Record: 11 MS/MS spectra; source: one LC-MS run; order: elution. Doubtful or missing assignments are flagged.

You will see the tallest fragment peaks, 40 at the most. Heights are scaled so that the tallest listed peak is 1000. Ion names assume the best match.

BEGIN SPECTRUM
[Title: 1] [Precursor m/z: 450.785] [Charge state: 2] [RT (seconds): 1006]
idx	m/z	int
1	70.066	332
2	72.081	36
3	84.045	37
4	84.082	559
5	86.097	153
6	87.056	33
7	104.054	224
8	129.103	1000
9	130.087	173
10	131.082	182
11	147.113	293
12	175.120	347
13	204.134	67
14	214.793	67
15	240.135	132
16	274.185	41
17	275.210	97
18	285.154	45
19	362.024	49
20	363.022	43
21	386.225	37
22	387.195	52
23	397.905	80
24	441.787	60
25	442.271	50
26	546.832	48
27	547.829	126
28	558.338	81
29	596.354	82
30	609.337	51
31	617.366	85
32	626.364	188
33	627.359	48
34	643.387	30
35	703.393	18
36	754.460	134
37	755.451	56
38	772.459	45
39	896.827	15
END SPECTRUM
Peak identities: nothing assigned
Top hit: unknown
Measured neutral mass: 899.555 Da

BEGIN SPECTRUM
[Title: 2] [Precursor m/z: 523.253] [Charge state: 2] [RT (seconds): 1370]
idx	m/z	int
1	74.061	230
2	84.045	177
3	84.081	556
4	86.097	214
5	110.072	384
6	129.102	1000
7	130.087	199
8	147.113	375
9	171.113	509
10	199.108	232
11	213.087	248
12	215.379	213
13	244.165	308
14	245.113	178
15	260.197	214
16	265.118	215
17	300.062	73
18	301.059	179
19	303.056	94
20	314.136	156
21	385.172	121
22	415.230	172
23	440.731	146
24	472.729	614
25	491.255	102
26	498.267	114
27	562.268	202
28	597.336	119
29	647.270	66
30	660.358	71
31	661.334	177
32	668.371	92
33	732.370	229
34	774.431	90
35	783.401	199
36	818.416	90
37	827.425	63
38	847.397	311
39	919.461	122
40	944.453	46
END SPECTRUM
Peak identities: nothing assigned
Top hit: no reliable match
Measured neutral mass: 1044.491 Da

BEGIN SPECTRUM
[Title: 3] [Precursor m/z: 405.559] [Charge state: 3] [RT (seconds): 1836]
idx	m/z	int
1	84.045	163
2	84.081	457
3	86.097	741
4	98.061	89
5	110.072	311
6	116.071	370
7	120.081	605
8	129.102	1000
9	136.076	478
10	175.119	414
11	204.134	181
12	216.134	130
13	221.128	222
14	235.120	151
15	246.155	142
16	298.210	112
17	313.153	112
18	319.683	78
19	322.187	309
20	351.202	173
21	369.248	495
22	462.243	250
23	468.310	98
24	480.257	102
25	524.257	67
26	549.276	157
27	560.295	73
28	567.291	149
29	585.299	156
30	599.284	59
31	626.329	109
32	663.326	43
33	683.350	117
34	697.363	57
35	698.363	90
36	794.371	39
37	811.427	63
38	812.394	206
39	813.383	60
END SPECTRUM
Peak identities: nothing assigned
Top hit: not identified
Measured neutral mass: 1213.655 Da

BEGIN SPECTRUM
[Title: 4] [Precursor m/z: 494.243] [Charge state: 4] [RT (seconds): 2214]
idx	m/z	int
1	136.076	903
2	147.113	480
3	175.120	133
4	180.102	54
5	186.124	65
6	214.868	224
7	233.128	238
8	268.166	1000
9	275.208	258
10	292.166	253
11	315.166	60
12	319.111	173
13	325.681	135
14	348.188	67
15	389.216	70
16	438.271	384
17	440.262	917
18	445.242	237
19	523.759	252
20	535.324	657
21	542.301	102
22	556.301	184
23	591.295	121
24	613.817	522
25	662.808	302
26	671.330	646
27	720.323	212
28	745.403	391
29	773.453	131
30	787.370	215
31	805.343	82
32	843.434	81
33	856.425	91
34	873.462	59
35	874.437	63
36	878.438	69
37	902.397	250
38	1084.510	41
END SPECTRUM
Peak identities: nothing assigned
Top hit: no confident match
Measured neutral mass: 1972.943 Da

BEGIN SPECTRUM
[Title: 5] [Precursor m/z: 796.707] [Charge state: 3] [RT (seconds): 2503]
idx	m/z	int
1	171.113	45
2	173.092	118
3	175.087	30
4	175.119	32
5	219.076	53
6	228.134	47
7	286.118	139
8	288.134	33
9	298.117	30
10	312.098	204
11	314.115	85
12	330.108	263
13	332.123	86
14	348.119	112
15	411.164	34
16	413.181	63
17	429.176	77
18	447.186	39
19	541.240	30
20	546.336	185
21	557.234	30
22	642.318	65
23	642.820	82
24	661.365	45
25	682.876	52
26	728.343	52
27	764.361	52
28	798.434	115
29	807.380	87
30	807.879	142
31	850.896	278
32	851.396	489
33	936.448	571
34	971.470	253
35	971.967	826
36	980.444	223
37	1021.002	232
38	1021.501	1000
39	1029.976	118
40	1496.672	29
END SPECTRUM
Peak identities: nothing assigned
Top hit: no reliable match
Measured neutral mass: 2387.099 Da

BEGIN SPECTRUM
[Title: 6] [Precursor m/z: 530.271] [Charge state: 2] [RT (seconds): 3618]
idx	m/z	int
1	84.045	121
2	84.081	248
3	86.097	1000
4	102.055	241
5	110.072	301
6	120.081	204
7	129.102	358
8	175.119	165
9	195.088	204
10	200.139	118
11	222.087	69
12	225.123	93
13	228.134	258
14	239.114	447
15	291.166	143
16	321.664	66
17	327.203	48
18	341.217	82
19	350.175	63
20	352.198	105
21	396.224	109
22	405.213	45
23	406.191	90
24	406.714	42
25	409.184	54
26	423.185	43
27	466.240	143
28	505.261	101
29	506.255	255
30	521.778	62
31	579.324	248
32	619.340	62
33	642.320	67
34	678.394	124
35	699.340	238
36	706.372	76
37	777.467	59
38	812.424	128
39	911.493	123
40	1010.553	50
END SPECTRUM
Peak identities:
- y1, 175.12
- y3, 405.21
- y4, 506.26
- y5, 619.34
- y6, 706.37
- b2, 225.12
- y8-NH3²⁺, 466.24
- b4-H2O, 423.19
- a1, 84.05
- imm L/I, 86.10
- imm E, 102.06
Top hit: (pyro)-QLESITTER
Estimated probability: 90%
Modifications: cyclisation to pyroglutamate on the N-terminus
Monoisotopic mass: 1058.5244 Da
Share of listed intensity explained: 35%
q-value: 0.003
Measured neutral mass: 1058.527 Da

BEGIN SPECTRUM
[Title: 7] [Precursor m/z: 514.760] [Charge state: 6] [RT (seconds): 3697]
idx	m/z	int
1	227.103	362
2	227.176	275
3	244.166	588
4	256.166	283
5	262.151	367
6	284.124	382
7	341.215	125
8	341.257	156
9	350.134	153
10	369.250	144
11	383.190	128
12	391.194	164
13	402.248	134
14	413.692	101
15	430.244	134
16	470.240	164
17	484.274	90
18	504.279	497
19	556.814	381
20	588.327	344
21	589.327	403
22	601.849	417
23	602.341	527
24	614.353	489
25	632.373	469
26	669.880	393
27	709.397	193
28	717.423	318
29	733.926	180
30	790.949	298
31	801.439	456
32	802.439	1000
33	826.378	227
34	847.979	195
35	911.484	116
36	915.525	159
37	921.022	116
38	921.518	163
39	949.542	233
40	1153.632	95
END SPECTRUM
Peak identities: nothing assigned
Top hit: none found
Measured neutral mass: 3082.516 Da

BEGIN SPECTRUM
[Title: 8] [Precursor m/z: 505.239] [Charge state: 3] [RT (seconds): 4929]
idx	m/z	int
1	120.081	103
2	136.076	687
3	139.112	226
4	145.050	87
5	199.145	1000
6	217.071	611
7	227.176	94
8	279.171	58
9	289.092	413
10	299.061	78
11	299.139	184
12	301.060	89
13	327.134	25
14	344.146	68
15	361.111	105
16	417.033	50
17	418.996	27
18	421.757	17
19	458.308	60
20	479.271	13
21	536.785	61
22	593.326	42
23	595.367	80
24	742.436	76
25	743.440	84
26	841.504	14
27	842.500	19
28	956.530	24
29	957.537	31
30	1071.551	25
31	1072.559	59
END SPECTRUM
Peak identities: nothing assigned
Top hit: no confident match
Measured neutral mass: 1512.695 Da
Seems to contain ions of: YYIDDVFHALVR, charge 3, m/z 504.26; its peaks: b2 327.13, y4 458.31, y5 595.37, y6 742.44, y7 841.50, y8 956.53

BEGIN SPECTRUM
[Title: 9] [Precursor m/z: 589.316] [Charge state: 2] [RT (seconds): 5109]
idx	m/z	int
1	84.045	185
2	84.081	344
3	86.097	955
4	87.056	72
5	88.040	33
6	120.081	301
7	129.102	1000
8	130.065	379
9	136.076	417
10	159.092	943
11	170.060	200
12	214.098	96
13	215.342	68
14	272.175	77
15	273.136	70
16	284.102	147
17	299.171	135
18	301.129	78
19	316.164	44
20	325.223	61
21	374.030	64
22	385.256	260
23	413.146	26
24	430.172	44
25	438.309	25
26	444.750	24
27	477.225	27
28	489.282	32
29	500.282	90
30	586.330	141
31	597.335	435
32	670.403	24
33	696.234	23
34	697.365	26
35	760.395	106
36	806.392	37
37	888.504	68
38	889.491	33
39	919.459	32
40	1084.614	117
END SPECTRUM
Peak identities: nothing assigned
Top hit: not identified
Measured neutral mass: 1176.617 Da

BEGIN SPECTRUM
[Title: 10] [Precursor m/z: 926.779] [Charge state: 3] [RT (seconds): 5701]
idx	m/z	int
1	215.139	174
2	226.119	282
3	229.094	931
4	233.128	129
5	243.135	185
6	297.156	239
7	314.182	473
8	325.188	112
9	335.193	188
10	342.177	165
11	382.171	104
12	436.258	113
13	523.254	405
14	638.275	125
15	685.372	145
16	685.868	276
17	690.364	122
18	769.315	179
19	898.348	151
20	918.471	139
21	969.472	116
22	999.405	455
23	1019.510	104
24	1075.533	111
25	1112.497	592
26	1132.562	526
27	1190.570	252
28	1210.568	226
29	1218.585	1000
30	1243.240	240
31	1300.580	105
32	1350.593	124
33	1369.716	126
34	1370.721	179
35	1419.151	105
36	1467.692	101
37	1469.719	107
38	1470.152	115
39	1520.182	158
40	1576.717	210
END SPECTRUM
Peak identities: nothing assigned
Top hit: unknown
Measured neutral mass: 2777.315 Da

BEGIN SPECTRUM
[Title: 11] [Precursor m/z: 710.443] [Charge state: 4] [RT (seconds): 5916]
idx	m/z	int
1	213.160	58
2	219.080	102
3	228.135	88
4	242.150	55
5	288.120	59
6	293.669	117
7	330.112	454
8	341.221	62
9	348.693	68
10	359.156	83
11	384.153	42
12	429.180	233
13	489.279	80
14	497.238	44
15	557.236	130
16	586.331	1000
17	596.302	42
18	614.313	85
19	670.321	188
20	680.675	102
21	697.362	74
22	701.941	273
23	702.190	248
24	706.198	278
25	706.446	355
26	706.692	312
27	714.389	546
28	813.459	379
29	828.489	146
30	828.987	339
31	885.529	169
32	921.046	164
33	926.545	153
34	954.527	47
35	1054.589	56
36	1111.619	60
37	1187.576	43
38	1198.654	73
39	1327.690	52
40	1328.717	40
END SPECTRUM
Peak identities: nothing assigned
Top hit: no peptide assigned
Measured neutral mass: 2837.743 Da

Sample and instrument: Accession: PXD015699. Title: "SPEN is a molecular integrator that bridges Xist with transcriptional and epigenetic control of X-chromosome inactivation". Source organism: Mus musculus. Nuclear extracts from 50 million cells, sonication and Benzonase digestion, overnight GFP-trap magnetic agarose immunoprecipitation, five washes. Experimental condition: material: nuclear extract; extract: GFP-trap immunoprecipitate. Protein cleavage by trypsin. Fragmentation was carried out by HCD, with Q Exactive HF-X as the instrument.